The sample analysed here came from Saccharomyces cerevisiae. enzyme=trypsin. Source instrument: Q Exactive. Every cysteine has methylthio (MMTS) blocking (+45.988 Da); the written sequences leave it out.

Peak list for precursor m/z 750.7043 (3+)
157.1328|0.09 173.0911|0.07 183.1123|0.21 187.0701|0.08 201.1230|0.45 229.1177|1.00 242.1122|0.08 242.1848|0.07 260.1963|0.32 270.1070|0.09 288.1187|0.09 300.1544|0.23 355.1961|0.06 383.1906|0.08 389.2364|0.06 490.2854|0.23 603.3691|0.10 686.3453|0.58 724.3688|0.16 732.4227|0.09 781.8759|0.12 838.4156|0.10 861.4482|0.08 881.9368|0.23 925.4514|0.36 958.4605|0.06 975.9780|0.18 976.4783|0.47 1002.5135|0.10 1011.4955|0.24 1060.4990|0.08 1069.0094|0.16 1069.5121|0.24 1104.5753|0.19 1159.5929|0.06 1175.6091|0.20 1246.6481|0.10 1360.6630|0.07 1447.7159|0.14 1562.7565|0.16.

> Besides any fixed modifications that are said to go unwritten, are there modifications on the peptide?
None to report.

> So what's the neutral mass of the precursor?
(m/z − 1.00728) × 3 = 2249.091 Da.

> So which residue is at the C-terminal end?
Residue: lysine (K).

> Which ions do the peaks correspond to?
260.1963	y2
389.2364	y3
490.2854	y4
603.3691	y5
861.4482	y7
976.4783	y8
1104.5753	y9
1175.6091	y10
1246.6481	y11
1447.7159	y13
724.3688	y13++
1562.7565	y14
781.8759	y14++
838.4156	y15++
881.9368	y16++
925.4514	y17++
975.9780	y18++
1011.4955	y19++
1069.0094	y20++
229.1177	b2
300.1544	b3
242.1848	y2-H2O
958.4605	y8-H2O
1060.4990	y20-NH3++
383.1906	b4-H2O
201.1230	a2
173.0911	AT internal
187.0701	DA internal
270.1070	DAT-H2O internal
288.1187	DAT internal
1069.5121	y20++ M+1

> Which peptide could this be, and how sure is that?
IDATSSLDSNAAKDEEITELK
Probability: 99%

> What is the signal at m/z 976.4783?
The ion y8 gives the peak at m/z 976.4783; it corresponds to the last 8 residues (DEEITELK), charge 1+.